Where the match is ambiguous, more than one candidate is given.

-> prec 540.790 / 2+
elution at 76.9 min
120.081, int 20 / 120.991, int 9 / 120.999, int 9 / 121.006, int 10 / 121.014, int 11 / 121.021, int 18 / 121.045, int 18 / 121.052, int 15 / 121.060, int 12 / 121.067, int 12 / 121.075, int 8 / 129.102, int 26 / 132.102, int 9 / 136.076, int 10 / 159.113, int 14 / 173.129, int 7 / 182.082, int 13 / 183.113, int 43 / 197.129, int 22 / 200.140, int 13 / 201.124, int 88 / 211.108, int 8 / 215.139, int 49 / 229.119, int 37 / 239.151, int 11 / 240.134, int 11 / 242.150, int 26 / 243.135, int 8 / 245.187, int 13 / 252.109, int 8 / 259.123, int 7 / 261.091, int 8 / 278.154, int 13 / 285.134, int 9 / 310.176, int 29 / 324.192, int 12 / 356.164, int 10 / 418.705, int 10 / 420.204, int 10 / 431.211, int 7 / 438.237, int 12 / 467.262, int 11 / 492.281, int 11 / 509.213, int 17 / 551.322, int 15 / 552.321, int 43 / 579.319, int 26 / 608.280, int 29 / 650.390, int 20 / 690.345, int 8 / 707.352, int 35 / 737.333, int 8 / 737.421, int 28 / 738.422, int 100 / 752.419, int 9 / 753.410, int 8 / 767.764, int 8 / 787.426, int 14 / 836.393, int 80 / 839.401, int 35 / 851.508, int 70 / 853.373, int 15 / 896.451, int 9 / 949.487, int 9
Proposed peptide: NHQEVVELL
P(correct): 0.99
Modified residues: none
Chemical formula: C47H77N13O16
Monoisotopic mass: 1079.5611 Da
Intensity explained: 16%
From protein: GA-binding protein subunit beta-1 (GABPB1, Q06547)
Precursor neutral mass: 1079.565 Da
Identified fragments:
836.393 b7
707.352 b6
608.280 b5
509.213 b4
245.187 y2
418.705 b7^2+
132.102 y1
949.487 b8
252.109 b2
Likely interfering peptide: EVISVLQKY, charge 2, m/z 539.81; its peaks: y1 182.082, b2 229.119, y2 310.176, y3 438.237, y4 551.322, y5 650.390, y6 737.421

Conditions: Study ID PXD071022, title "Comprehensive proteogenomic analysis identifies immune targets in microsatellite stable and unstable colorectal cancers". The sample originates from Homo sapiens. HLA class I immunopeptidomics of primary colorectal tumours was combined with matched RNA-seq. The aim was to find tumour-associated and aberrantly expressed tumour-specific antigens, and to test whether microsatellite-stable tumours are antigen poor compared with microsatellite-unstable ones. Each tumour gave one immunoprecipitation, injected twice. Conditions of this sample: material: primary tumor tissue (colon); clinical group: colorectal adenocarcinoma; extract: HLA class I peptides (W6/32 immunoprecipitation). Peptides analyzed as is, no protease digest. The spectra were recorded on Orbitrap Ascend.